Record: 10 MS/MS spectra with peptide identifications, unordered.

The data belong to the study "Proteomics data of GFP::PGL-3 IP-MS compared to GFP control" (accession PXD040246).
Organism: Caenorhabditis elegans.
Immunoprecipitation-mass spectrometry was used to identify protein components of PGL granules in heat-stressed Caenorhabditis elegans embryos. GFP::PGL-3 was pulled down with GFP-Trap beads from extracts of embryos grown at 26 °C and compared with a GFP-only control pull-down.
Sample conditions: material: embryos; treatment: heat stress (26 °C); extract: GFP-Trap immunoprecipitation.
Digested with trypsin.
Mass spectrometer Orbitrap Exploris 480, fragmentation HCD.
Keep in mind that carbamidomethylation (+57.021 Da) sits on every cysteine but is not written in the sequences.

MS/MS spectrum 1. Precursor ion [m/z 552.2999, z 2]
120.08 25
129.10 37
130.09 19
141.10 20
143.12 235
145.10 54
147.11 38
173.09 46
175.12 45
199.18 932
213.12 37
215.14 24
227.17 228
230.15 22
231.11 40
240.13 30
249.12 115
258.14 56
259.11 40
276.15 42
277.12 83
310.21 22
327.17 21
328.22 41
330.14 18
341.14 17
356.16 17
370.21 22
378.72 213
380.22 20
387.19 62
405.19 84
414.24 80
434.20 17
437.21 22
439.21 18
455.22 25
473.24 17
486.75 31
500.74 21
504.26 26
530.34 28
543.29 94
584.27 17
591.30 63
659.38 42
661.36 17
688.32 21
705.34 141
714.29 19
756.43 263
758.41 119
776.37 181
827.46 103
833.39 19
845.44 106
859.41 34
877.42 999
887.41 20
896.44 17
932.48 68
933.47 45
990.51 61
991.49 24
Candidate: LITANSVEEK
Posterior probability: 0.99
Runners-up: n/a
Matched peaks:
147.11,y1
276.15,y2
405.19,y3
504.26,y4
591.30,y5
705.34,y6
776.37,y7
877.42,y8
439.21,y8(2+)
990.51,y9
227.17,b2
328.22,b3
129.10,y1-H2O
130.09,y1-NH3
258.14,y2-H2O
387.19,y3-H2O
859.41,y8-H2O
486.75,y9-H2O(2+)
310.21,b3-H2O
199.18,a2
543.29,prec-H2O(2+)
145.10,int. TA-CO
173.09,int. TA
215.14,int. IT

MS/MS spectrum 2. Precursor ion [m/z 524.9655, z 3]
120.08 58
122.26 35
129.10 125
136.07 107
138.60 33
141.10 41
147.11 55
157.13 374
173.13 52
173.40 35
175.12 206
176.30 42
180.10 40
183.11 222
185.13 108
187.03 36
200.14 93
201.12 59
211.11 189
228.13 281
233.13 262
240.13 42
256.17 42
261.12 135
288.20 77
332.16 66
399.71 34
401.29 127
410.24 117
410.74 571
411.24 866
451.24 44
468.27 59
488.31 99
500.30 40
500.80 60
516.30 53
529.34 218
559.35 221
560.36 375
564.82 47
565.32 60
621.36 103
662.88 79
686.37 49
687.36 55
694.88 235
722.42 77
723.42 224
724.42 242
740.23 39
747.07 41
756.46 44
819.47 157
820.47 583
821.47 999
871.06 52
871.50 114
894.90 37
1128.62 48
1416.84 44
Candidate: ALM[+15.9949]LEKDNLQILR
Posterior probability: 0.99
Runners-up: n/a
Matched peaks:
175.12,y1
288.20,y2
401.29,y3
529.34,y4
756.46,y6
871.50,y7
500.30,y8(2+)
1128.62,y9
564.82,y9(2+)
621.36,y10(2+)
694.88,y11(2+)
185.13,b2
332.16,b3
662.88,y11-CH4SO(2+)
686.37,y11-NH3(2+)
157.13,a2
565.32,y9(2+) isotope

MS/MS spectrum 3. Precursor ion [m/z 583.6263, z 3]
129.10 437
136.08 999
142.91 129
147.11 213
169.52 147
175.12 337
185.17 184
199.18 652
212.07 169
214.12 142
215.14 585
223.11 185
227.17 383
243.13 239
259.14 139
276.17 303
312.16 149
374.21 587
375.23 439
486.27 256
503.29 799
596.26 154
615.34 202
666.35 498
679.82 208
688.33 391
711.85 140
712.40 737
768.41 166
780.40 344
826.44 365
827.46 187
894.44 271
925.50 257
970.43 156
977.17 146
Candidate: IIM[+15.9949]PPGTENNYQVTR
Posterior probability: 0.99
Runners-up: n/a
Matched peaks:
175.12,y1
276.17,y2
375.23,y3
503.29,y4
666.35,y5
780.40,y6
894.44,y7
688.33,y12(2+)
227.17,b2
374.21,b3
259.14,y2-NH3
486.27,y4-NH3
679.82,y12-NH3(2+)
199.18,a2
136.08,immonium Y

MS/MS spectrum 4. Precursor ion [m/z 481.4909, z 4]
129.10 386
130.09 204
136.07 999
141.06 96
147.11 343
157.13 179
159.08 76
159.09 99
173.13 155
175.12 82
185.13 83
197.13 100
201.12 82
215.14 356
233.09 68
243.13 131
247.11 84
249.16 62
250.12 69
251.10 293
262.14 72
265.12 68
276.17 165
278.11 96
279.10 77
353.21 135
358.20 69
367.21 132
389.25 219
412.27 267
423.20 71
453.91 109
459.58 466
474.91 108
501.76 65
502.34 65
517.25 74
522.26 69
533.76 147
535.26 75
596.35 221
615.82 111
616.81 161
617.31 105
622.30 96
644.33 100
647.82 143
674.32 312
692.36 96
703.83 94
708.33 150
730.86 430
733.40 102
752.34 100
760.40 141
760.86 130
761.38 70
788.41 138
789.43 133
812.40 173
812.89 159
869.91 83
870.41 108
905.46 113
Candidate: IADYLDDRIESNDQKK
Posterior probability: 0.90
Runners-up: n/a
Matched peaks:
147.11,y1
616.81,y10(2+)
674.32,y11(2+)
730.86,y12(2+)
812.40,y13(2+)
869.91,y14(2+)
185.13,b2
129.10,y1-H2O
130.09,y1-NH3
752.34,b13-NH3(2+)
157.13,a2
136.07,immonium Y
870.41,y14(2+) isotope

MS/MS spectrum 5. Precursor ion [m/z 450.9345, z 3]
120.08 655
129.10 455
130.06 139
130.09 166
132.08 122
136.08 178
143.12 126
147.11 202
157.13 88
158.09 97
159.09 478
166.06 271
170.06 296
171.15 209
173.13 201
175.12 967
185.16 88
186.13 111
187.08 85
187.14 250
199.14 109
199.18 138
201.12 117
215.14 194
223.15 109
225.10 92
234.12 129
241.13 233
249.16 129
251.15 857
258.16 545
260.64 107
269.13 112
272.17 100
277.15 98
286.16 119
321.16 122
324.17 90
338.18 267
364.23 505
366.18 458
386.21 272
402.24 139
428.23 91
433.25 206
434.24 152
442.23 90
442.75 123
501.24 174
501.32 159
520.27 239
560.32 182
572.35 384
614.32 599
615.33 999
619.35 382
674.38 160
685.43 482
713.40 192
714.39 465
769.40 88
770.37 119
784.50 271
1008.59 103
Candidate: ITQSHVLAVINR
Posterior probability: 0.99
Runners-up: n/a
Matched peaks:
175.12,y1
402.24,y3
501.32,y4
572.35,y5
685.43,y6
784.50,y7
1008.59,y9
619.35,y11(2+)
215.14,b2
158.09,y1-NH3
560.32,y10-NH3(2+)
187.14,a2
324.17,int. SHV

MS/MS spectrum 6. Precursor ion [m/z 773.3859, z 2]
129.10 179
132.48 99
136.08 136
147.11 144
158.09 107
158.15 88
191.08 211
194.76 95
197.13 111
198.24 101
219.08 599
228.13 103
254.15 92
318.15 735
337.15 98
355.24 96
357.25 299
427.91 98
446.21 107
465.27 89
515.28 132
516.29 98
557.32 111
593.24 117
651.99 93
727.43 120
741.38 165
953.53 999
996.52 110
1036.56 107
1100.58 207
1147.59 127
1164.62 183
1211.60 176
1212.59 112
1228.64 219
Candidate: M[+15.9949]AVQM[+15.9949]PEGLAEPLK
Posterior probability: 0.99
Runners-up: n/a
Matched peaks:
147.11,y1
357.25,y3
557.32,y5
727.43,y7
953.53,y9
1100.58,y10
1228.64,y11
219.08,b2
318.15,b3
446.21,b4
593.24,b5
129.10,y1-H2O
1036.56,y10-CH4SO
1164.62,y11-CH4SO
1211.60,y11-NH3
254.15,b3-CH4SO
191.08,a2
741.38,prec-CH4SO(2+)
228.13,int. VQ

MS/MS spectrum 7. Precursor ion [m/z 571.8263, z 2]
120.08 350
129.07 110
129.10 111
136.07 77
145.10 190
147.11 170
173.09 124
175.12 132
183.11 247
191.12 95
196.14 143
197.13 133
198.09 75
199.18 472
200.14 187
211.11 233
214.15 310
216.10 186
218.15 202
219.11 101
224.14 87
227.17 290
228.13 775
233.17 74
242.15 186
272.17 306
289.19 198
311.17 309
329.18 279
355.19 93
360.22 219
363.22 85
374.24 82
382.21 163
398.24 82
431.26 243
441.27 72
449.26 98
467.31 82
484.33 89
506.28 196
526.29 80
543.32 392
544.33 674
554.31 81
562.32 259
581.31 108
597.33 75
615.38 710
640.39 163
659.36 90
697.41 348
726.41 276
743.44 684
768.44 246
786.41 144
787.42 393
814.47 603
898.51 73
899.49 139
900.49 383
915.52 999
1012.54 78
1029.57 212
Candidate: LNTAQALAAAAK
Posterior probability: 0.90
Runners-up: n/a
Matched peaks:
147.11,y1
218.15,y2
289.19,y3
360.22,y4
431.26,y5
615.38,y7
743.44,y8
814.47,y9
915.52,y10
1029.57,y11
228.13,b2
329.18,b3
129.10,y1-H2O
726.41,y8-NH3
449.26,y10-H2O(2+)
1012.54,y11-NH3
506.28,y11-H2O(2+)
211.11,b2-NH3
311.17,b3-H2O
382.21,b4-H2O
200.14,a2
145.10,int. TA-CO
173.09,int. TA
198.09,int. NT-H2O
216.10,int. NT

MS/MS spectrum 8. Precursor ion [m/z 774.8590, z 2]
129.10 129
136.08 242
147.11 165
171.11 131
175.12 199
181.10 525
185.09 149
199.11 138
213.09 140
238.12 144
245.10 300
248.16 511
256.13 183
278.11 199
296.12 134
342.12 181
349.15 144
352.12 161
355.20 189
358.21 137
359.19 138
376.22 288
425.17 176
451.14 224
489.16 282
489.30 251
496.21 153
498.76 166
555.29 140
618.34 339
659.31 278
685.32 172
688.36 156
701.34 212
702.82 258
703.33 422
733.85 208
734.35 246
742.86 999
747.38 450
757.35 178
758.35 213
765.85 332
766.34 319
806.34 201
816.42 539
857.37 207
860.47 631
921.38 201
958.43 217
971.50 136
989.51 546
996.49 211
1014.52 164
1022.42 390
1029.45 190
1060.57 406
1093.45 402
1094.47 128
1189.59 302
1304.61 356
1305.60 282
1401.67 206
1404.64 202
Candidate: M[+15.9949]PDEAELEELQTK
Posterior probability: 0.99
Runners-up: n/a
Matched peaks:
147.11,y1
248.16,y2
376.22,y3
489.30,y4
618.34,y5
747.38,y6
860.47,y7
989.51,y8
1189.59,y10
1304.61,y11
1401.67,y12
701.34,y12(2+)
245.10,b2
489.16,b4
129.10,y1-H2O
358.21,y3-H2O
359.19,y3-NH3
971.50,y8-H2O
181.10,b2-CH4SO
296.12,b3-CH4SO
425.17,b4-CH4SO
496.21,b5-CH4SO
742.86,prec-CH4SO(2+)
765.85,prec-H2O(2+)
766.34,prec-NH3(2+)

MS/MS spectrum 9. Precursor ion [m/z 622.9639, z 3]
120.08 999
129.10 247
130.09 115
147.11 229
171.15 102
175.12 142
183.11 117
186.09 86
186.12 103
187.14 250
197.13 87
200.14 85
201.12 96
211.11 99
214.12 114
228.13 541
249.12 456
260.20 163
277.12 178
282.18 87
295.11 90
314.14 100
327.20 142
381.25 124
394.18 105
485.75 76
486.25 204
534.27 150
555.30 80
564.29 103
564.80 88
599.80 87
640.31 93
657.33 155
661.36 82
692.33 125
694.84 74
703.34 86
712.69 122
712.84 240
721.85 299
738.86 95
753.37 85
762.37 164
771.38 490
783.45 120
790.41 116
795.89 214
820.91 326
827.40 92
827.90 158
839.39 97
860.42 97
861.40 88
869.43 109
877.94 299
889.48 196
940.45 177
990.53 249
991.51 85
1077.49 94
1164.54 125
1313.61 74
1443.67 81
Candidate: FENAQISHTFASPFDR
Posterior probability: 0.99
Runners-up: n/a
Matched peaks:
175.12,y1
534.27,y4
692.33,y6
940.45,y8
1164.54,y10
738.86,y13(2+)
795.89,y14(2+)
277.12,b2
703.34,b6
694.84,y12-NH3(2+)
249.12,a2
314.14,int. NAQ
120.08,immonium F

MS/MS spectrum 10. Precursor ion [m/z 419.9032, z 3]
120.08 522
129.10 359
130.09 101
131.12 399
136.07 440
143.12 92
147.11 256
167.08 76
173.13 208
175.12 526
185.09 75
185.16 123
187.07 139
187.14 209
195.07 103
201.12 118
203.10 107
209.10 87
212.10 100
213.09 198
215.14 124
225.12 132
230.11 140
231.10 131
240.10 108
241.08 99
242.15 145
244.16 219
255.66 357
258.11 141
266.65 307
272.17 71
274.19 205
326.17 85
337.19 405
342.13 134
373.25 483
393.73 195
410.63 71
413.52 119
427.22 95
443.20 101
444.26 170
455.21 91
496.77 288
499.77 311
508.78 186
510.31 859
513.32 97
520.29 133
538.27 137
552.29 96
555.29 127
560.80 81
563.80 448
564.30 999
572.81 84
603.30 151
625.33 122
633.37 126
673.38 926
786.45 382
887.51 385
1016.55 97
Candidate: IQETLYHVVR
Posterior probability: 0.99
Runners-up: n/a
Matched peaks:
175.12,y1
274.19,y2
373.25,y3
510.31,y4
255.66,y4(2+)
673.38,y5
337.19,y5(2+)
786.45,y6
393.73,y6(2+)
887.51,y7
444.26,y7(2+)
1016.55,y8
508.78,y8(2+)
572.81,y9(2+)
242.15,b2
499.77,y8-H2O(2+)
563.80,y9-H2O(2+)
564.30,y9-NH3(2+)
225.12,b2-NH3
455.21,b4-NH3
187.14,int. TL-CO
203.10,int. ET-CO
213.09,int. ET-H2O
215.14,int. TL
230.11,int. QE-CO
231.10,int. ET
240.10,int. QE-H2O
258.11,int. QE
136.07,immonium Y